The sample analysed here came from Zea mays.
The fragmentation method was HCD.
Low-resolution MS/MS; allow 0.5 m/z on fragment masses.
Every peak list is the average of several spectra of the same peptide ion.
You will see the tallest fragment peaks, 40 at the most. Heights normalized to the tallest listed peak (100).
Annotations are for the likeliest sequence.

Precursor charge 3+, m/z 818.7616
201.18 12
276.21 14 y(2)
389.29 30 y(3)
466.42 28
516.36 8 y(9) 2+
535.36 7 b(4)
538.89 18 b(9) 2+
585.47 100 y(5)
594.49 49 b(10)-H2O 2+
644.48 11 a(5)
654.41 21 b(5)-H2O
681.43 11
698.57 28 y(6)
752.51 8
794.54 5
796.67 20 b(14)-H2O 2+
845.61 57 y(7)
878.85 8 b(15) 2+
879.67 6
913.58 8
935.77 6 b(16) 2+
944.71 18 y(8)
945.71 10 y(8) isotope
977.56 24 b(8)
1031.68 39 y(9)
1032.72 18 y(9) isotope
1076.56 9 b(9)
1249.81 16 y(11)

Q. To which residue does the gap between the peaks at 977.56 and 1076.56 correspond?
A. Gap: 99.00 | Match: valine (V) | Residue mass: 99.07

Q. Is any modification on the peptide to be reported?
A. No, nothing to report.

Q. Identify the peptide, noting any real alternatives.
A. EYIEHPAHVEFASVFLPVLEK
Reliability: 0.99